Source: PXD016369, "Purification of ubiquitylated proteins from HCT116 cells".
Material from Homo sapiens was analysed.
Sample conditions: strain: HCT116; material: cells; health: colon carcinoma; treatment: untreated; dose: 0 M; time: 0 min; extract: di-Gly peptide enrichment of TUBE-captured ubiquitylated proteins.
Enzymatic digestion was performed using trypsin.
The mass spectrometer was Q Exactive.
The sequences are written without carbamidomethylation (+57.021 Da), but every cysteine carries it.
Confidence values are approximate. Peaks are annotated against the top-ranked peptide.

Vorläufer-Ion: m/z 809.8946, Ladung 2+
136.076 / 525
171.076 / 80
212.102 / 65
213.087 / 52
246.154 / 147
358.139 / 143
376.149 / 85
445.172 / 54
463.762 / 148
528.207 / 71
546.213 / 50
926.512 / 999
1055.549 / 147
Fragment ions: y2 246.154, y7 926.512, y7^2+ 463.762, y8 1055.549, b2 213.087, b3 376.149, b3-H2O 358.139, b4-H2O 445.172, b5-H2O 546.213, internal PN 212.102, Imm-Y 136.076
Suggested sequence: [Gln->pyro-Glu]-QTYSTEPNNLK[GG]AR
Conf.: 90%
Formula: C68H107N21O25
Calculated monoisotopic mass: 1617.7747 Da
Cleavages seen: 5 of 12
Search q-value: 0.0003
From protein: Large ribosomal subunit protein eL28 (RPL28, P46779)
Position in protein: 23-35
Neutral mass: 1617.775 Da
Order not fixed by the main ion series: Q1-T2, S4-T5, P7-K11, A12-R13